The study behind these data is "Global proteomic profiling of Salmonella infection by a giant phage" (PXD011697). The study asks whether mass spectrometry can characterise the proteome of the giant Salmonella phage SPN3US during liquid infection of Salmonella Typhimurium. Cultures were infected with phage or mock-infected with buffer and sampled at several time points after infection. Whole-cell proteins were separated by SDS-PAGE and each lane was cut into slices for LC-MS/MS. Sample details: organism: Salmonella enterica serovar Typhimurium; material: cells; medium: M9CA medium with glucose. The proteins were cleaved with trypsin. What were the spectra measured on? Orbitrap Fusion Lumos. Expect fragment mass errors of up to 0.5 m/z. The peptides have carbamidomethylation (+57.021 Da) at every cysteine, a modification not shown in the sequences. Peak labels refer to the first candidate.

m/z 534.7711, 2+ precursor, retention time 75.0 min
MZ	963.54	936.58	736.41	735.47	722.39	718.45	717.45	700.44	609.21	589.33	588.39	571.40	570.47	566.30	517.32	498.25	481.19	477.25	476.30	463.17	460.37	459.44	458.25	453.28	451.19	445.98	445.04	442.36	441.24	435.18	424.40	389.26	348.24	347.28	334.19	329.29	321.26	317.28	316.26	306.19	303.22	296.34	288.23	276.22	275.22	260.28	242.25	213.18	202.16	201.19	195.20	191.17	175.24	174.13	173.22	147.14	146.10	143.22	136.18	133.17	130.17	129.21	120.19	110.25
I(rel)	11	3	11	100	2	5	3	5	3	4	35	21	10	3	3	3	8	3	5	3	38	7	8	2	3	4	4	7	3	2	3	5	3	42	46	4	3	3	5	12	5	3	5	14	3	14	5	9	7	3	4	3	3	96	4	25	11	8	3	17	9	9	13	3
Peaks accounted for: immonium F = 120.19; y1-18 = 129.21; y1-17 = 130.17; y1 = 147.14; y2-18 = 242.25; y2 = 260.28; a2 = 306.19; b2-18 = 316.26; y3-18 = 329.29; b2 = 334.19; y3 = 347.28; y4-18 = 442.36; a3 = 453.28; y4 = 460.37; b3-18 = 463.17; b3 = 481.19; y5-18 = 570.47; y5-17 = 571.40; y5 = 588.39; y5 isotope = 589.33; b4 = 609.21; y6-18 = 717.45; y6-17 = 718.45; b5 = 722.39; y6 = 735.47; y6 isotope = 736.41; y7-17 = 936.58
Possible identities: {"DW(diox)FQLSLK": "90%"}
Modifications: dioxidation on W2
Mass error: -1.0 ppm
Backbone bonds with an ion: 6 of 7
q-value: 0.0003
Precursor neutral mass: 1067.528 Da
Order not shown by the fragments: D1-W2